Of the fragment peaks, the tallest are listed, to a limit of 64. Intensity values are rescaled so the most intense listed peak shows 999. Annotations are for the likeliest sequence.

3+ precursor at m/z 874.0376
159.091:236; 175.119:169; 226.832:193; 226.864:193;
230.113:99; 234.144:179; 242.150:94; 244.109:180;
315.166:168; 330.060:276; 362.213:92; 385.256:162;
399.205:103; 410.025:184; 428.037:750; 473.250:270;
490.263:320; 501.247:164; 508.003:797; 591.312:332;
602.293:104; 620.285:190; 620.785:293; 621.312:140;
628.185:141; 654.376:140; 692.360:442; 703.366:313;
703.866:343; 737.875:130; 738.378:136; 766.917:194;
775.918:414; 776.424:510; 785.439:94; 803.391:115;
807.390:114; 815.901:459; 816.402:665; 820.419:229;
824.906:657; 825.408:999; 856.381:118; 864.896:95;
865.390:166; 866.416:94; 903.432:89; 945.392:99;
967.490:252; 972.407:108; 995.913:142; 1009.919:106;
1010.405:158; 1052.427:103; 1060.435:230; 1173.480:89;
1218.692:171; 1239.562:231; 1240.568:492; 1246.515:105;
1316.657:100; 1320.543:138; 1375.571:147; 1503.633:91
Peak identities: 234.144 = y2 +SK, 490.263 = y5 +GAQ, 591.312 = y6 +T, 692.360 = y7 +T, 820.419 = y8 +Q, 967.490 = y9 +F, 1375.571 = y10 +C(+305.07), 1503.633 = y11 +Q, 1009.919 = y17++, 1060.435 = y18++ +T, 315.166 = b4, 501.247 = b5 +W, 602.293 = b6 +T, 803.391 = y8-NH3, 972.407 = y16-H2O++, 1173.480 = y20-NH3++, 473.250 = a5, 230.113 = int(TGA), 159.091 = imm. W
Interpretation: SGIGWTGSGGEQQC(+305.07)FQTTGAQSK 0.90
Modifications: glutathionylation on C14
Chemical formula: C106H162N32O42S2
Mass error: -2.1 ppm
Source protein: Maltoporin (lamB, Q8X5W7)
Location: 34-56
Organism: Escherichia coli
Neutral mass: 2619.091 Da

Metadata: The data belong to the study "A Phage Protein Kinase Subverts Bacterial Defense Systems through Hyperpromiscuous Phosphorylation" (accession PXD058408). Species sampled: Escherichia coli. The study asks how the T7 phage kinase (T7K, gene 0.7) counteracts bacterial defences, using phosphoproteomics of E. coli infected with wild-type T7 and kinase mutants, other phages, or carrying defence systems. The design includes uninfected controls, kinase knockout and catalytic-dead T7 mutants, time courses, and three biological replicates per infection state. The sample: material: cells. Digestion of the proteins employed trypsin. Fragmentation: HCD.